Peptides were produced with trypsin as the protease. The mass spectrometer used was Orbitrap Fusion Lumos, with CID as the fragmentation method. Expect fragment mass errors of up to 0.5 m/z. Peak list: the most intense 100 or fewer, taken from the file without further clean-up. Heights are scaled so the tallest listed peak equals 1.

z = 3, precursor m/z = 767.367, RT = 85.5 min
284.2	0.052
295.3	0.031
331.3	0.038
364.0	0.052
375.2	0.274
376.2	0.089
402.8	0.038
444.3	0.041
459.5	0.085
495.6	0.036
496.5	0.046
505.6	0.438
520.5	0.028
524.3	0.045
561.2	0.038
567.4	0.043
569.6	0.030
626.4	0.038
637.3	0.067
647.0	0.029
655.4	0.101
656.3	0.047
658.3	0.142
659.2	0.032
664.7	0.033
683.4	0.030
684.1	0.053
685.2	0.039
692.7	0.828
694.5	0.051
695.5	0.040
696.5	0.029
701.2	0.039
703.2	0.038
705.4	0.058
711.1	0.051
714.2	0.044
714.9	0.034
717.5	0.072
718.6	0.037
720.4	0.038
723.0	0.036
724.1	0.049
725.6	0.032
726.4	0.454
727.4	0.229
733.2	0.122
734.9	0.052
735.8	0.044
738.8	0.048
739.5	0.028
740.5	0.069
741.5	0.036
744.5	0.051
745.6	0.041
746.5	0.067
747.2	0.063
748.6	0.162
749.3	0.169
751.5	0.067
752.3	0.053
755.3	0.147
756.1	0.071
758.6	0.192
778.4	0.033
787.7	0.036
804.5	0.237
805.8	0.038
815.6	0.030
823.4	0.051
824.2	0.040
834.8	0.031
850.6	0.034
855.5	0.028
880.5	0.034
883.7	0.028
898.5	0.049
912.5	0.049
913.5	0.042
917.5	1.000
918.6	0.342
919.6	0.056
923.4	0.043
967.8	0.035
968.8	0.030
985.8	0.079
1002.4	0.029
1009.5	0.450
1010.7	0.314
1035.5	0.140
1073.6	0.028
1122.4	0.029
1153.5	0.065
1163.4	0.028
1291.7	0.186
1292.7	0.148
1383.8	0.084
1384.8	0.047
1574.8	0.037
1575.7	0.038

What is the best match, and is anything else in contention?
(tmt)-GPDGVC(mmts)IPC(mmts)QPGEPGQLVGR (near certain, 99%)

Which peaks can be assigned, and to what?
b7 = 917.5, y13^2+ = 692.7, y7 = 726.4, y10 = 1009.5, y10^2+ = 505.6, b7 iso1 = 918.6, y10 iso1 = 1010.7, b6 = 804.5, y7 iso1 = 727.4, b10 = 1291.7, y14^2+ = 749.3, b10 iso1 = 1292.7, b5 = 655.4, b7^2+ = 459.5, y13 = 1383.8, y15^2+ = 823.4, y9 = 912.5, y13 iso1 = 1384.8, b5 iso1 = 656.3, y4 = 444.3, y3 = 331.3, b13 iso1 = 1575.7, b13 = 1574.8, y8 = 855.5